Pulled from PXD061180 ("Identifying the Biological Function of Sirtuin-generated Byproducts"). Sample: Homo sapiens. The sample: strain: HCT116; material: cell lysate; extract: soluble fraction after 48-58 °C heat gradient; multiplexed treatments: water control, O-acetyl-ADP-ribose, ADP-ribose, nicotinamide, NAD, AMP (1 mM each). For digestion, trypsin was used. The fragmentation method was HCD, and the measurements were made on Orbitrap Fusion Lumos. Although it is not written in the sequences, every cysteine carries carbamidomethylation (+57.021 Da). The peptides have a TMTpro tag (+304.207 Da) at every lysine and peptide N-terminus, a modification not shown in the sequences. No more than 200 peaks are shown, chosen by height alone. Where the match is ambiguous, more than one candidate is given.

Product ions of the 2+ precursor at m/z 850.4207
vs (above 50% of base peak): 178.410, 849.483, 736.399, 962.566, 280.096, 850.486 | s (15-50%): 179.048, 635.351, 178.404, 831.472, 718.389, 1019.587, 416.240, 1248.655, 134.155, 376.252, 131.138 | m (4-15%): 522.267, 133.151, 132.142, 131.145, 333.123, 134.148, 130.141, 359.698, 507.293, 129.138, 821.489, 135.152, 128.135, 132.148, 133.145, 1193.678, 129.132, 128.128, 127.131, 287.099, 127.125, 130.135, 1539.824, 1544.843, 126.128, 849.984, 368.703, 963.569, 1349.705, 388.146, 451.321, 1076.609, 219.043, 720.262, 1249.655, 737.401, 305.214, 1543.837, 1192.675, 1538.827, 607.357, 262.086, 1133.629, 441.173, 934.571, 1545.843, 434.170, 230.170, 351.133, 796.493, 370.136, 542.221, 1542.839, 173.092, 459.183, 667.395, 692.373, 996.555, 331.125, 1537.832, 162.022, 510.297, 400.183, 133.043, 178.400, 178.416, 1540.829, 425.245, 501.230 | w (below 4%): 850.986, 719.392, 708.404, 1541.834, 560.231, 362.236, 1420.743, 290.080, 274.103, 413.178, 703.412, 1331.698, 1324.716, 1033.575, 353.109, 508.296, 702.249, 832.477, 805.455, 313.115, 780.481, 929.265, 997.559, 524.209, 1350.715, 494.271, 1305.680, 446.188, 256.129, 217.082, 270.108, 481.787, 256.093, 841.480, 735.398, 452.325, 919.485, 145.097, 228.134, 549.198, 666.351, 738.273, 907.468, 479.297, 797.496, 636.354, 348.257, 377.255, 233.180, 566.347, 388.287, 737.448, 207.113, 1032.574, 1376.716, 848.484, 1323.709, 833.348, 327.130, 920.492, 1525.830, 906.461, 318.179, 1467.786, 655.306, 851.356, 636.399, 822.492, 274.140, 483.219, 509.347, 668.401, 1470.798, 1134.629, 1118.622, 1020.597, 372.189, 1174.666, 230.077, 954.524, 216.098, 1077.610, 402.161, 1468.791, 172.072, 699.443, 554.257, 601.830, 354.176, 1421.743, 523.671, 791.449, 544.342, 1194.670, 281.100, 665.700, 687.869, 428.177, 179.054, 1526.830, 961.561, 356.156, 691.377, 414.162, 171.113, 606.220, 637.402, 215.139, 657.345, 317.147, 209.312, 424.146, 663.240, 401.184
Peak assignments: 126.13 (tag reporter), 127.13 (tag reporter), 127.13 (tag reporter), 128.13 (tag reporter), 128.14 (tag reporter), 129.13 (tag reporter), 129.14 (tag reporter), 130.14 (tag reporter), 130.14 (tag reporter), 131.14 (tag reporter), 131.15 (tag reporter), 132.14 (tag reporter), 132.15 (tag reporter), 133.04 (imm(C(cam))), 133.15 (tag reporter), 133.15 (tag reporter), 134.15 (tag reporter), 134.16 (tag reporter), 135.15 (tag reporter), 145.10 (internal TA-CO), 171.11 (internal IG), 172.07 (internal GGG), 173.09 (internal TA), 179.05 (y1+), 215.14 (internal IT), 217.08 (internal DT), 228.13 (internal IGG), 230.08 (internal GGD), 256.09 (internal GDT-H2O), 256.13 (internal TAT-H2O), 262.09 (y2-H2O+), 274.10 (internal GDT), 274.14 (internal TAT), 280.10 (y2+), 281.10 (y2+ isotope), 287.10 (internal GGGD), 305.21 (whole tag), 331.13 (internal GGDT), 333.12 (y3-H2O+), 351.13 (y3+), 362.24 (b1+), 434.17 (y4-H2O+), 494.27 (a2+), 522.27 (b2+), 549.20 (y5-H2O+), 606.22 (y6-H2O+), 607.36 (a3+), 635.35 (b3+), 636.35 (b3+ isotope), 663.24 (y7-H2O+), 708.40 (a4+), 718.39 (b4-H2O+), 719.39 (b4-H2O+ isotope), 720.26 (y8-H2O+), 736.40 (b4+), 737.40 (b4+ isotope), 738.27 (y8+), 831.47 (b5-H2O+), 832.48 (b5-H2O+ isotope), 833.35 (y9-H2O+), 934.57 (a6+), 962.57 (b6+), 963.57 (b6+ isotope), 1019.59 (b7+), 1020.60 (b7+ isotope), 1076.61 (b8+), 1077.61 (b8+ isotope), 1133.63 (b9+), 1134.63 (b9+ isotope), 1248.66 (b10+), 1249.66 (b10+ isotope), 1331.70 (b11-H2O+), 1349.71 (b11+), 1350.72 (b11+ isotope), 1420.74 (b12+), 1421.74 (b12+ isotope)
Best hit: GCITIIGGGDTATC [99%]
Mods: only the fixed ones
Calculated monoisotopic mass: 1698.8241 Da
Matched intensity: 53%
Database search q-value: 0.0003
Source protein: Phosphoglycerate kinase 1 (PGK1, P00558)
Residues: 366-379
Organism: Homo sapiens
Neutral mass: 1698.827 Da
Peptide ends: one end was not made by the enzyme